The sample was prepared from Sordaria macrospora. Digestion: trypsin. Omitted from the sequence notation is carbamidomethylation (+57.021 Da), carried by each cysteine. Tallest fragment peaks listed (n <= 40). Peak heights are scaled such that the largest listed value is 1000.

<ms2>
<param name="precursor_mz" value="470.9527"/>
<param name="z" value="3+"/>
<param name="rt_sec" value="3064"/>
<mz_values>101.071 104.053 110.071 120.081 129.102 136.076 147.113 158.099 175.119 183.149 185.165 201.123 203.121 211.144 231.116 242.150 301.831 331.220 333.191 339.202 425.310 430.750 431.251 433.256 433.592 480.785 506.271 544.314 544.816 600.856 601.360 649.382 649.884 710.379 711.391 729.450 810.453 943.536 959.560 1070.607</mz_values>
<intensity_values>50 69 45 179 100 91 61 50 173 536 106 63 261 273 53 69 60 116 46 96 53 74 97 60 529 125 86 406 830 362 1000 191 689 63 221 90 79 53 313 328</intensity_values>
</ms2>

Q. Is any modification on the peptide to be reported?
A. No.

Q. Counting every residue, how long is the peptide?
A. It has 12 residues.

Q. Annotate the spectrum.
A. 175.119: y1 +R; 331.220: y2 +R; 430.750: y7²⁺; 959.560: y8 +V; 544.314: y9²⁺ +Q; 600.856: y10²⁺ +L; 649.382: y11²⁺ +P; 433.256: y11³⁺; 211.144: b2 +LP; 183.149: a2; 339.202: int(PLQ); 101.071: Q immonium

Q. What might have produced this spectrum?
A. LPLQVSILSERR, very high, 99%